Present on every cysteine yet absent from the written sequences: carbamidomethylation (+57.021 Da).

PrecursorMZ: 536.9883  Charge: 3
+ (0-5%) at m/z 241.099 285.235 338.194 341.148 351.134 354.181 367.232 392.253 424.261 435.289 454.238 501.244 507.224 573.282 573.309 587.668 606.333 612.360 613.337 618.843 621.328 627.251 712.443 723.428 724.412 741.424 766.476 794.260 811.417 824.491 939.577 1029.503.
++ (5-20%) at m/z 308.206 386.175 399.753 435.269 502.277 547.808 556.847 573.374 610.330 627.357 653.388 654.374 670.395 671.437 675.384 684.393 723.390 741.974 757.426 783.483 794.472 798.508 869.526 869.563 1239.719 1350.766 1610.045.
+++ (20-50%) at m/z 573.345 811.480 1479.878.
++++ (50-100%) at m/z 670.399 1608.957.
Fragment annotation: QQE internal at 386.175; y7++ at 399.753; y8++ at 435.269; y5 at 573.345; b5-NH3 at 610.330; b5 at 627.357; y6 at 670.395; y12-H2O++ at 675.384; y12++ at 684.393; a7 at 783.483; y7 at 798.508; b7 at 811.480; y8 at 869.526; b8 at 939.577; y11 at 1239.719; y12-NH3 at 1350.766; precursor at 1608.957
Candidate: KIQQELAKPGVLER
Estimated confidence: 99%
Chemical formula: C71H125N21O21
Precursor error: +4.5 ppm
Intensity explained: 44%
Order taken from the database: K1-I2, Q4-E5, G10-R14

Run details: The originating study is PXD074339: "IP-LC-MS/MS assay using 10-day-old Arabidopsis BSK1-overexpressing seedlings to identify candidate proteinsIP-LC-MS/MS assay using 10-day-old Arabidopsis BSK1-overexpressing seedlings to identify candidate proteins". The sample originates from Arabidopsis thaliana. The peptides result from digestion with trypsin. Which instrument and fragmentation? timsTOF Pro and CID.